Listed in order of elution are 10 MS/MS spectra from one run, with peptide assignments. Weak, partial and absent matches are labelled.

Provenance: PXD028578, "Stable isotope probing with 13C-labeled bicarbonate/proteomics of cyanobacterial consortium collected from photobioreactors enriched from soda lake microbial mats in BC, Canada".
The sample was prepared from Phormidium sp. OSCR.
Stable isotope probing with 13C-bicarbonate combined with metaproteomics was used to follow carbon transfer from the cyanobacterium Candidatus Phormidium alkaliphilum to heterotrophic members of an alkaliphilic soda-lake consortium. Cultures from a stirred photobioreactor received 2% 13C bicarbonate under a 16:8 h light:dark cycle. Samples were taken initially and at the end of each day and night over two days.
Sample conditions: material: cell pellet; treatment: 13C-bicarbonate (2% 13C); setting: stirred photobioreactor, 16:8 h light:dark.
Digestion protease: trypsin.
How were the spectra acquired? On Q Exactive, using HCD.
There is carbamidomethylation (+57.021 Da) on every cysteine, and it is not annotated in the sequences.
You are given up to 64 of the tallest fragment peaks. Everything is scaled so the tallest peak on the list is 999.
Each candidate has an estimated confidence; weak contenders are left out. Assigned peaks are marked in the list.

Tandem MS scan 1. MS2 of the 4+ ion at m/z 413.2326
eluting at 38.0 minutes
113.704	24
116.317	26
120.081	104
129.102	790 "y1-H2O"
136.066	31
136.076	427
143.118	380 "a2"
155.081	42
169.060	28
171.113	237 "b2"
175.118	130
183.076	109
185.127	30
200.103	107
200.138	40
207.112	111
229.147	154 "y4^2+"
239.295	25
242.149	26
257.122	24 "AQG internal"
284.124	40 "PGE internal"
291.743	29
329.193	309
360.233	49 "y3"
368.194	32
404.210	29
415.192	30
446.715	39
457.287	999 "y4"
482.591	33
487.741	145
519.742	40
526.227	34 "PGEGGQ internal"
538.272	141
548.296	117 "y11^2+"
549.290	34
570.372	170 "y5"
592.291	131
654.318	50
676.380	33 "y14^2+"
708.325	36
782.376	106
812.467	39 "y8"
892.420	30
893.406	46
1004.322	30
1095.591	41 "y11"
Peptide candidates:
1) VAQGAKPGEGGQLPGRK, probability 90%
PTMs: none; Elemental formula: C70H120N24O22; Calculated monoisotopic mass: 1648.9009 Da; Mass error: +0.2 ppm; Matched intensity: 55%; Observed mass: 1648.901 Da

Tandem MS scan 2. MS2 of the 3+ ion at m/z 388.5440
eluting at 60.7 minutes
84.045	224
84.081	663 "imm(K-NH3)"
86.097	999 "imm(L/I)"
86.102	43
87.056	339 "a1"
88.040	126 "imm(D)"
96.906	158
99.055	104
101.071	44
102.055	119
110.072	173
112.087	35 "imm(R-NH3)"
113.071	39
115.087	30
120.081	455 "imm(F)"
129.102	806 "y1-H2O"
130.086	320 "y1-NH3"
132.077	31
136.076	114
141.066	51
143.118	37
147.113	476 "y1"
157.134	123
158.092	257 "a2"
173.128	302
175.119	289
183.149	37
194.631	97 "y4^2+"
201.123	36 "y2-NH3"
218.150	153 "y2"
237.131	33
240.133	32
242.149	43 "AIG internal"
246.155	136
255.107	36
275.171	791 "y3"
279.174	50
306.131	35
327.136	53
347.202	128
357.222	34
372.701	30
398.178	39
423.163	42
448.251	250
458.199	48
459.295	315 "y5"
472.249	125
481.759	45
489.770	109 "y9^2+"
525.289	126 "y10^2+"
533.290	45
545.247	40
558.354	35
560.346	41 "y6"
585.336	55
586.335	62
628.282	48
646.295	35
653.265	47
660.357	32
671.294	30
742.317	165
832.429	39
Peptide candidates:
1) NADRFTAIGAK, probability 99%
PTMs: none; Elemental formula: C50H82N16O16; Calculated monoisotopic mass: 1162.6095 Da; Mass error: +0.6 ppm; Matched intensity: 63%; Observed mass: 1162.610 Da

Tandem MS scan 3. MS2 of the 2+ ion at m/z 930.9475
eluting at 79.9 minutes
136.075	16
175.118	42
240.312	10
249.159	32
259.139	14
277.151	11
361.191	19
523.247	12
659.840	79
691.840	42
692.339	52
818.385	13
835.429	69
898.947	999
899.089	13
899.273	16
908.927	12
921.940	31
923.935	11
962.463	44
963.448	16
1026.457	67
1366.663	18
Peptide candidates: none found
Observed mass: 1859.880 Da

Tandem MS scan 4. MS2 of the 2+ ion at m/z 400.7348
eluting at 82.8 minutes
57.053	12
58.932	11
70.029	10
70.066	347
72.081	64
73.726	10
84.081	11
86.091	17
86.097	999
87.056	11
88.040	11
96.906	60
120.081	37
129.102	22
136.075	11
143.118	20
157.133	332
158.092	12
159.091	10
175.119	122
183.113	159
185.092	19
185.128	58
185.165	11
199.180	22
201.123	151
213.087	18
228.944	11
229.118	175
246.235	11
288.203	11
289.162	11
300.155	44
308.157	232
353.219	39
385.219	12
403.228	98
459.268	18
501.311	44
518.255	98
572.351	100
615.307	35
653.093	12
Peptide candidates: no reliable match
Observed mass: 799.455 Da

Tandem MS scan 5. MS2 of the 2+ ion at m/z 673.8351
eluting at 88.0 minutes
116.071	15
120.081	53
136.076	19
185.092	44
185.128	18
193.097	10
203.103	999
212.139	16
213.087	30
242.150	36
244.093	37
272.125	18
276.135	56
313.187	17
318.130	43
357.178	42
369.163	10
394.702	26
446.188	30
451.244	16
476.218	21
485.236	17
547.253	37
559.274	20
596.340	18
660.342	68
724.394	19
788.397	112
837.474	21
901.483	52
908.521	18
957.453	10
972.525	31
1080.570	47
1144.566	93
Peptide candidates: not identified
Observed mass: 1345.656 Da

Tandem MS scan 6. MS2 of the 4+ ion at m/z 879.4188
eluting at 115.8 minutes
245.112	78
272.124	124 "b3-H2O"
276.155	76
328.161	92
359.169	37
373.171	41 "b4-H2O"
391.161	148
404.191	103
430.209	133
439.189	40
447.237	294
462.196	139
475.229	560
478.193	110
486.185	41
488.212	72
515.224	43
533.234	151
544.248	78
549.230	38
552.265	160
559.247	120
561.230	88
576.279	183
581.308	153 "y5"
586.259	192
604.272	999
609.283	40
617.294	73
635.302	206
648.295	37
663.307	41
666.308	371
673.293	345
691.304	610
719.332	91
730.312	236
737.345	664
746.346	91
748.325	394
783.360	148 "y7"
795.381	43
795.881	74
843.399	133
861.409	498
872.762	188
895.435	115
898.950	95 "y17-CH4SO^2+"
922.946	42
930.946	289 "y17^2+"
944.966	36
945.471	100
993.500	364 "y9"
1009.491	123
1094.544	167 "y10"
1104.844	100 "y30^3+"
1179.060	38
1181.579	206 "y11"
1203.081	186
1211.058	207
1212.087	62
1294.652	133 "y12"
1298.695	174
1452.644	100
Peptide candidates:
1) TTSTSNQM(ox)VKPYQGDPQM(ox)GHLSTPISDSAFTR, probability 90%
PTMs: oxidation on M8 and oxidation on M18; Elemental formula: C147H232N42O54S2; Calculated monoisotopic mass: 3513.6140 Da; Mass error: +9.1 ppm; Matched intensity: 16%; Observed mass: 3513.646 Da

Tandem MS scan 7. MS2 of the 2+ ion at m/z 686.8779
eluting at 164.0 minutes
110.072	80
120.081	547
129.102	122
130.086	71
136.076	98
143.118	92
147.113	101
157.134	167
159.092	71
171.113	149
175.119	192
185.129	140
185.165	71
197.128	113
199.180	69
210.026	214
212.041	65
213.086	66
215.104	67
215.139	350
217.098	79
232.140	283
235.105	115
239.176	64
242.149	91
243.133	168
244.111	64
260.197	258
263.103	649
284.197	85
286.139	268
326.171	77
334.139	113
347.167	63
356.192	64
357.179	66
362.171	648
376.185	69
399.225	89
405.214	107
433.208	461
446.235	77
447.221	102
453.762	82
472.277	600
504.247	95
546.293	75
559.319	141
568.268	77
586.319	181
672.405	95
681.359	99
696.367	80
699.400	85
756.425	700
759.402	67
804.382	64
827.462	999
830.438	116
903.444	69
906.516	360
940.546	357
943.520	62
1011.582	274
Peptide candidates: not identified
Observed mass: 1371.741 Da

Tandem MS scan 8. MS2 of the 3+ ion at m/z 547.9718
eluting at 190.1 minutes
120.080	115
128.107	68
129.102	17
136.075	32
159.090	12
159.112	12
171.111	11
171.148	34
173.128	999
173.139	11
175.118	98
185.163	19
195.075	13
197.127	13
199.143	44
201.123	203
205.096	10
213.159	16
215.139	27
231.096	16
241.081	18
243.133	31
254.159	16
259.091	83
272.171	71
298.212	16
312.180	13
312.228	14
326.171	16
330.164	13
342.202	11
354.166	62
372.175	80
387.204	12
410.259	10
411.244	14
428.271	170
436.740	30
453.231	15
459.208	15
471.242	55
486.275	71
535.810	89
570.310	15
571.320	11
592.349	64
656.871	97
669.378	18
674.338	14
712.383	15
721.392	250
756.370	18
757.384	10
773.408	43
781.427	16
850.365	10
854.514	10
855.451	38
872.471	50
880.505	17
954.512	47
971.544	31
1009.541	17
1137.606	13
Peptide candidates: no confident match
Observed mass: 1640.894 Da

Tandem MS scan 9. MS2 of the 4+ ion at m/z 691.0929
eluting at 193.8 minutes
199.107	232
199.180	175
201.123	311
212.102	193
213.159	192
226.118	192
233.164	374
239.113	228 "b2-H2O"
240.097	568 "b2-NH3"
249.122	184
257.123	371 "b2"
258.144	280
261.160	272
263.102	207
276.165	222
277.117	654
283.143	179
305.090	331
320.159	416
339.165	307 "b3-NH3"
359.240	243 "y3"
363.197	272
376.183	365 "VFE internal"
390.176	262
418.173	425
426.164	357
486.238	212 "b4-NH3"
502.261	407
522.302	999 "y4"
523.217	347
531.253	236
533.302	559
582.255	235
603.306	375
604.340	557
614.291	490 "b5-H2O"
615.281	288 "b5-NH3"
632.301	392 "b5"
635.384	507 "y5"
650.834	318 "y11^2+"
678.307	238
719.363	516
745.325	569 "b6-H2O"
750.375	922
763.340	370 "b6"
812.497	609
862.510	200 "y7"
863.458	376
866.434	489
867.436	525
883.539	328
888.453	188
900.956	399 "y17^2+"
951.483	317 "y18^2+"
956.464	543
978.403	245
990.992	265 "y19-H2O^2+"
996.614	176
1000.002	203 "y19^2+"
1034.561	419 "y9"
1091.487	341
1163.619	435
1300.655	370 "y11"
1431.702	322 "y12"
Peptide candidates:
1) QQVFEMPTGGAAIMHEGDNLLYLAR, probability 99%
PTMs: none; Elemental formula: C121H189N33O37S2; Calculated monoisotopic mass: 2760.3364 Da; Mass error: +2.2 ppm; Matched intensity: 38%; Observed mass: 2760.342 Da

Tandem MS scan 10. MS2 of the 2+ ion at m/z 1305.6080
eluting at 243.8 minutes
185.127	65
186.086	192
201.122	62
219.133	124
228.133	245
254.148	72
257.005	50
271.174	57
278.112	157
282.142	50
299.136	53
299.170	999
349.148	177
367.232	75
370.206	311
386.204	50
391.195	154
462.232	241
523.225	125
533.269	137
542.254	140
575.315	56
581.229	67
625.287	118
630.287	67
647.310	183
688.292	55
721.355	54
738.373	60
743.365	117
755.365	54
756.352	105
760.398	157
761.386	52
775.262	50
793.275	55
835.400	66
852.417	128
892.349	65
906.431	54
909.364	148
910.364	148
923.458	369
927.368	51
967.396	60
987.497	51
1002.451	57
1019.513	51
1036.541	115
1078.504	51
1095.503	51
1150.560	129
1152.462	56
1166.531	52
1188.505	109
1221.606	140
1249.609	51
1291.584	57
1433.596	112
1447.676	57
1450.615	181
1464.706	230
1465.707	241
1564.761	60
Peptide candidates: not identified
Observed mass: 2609.201 Da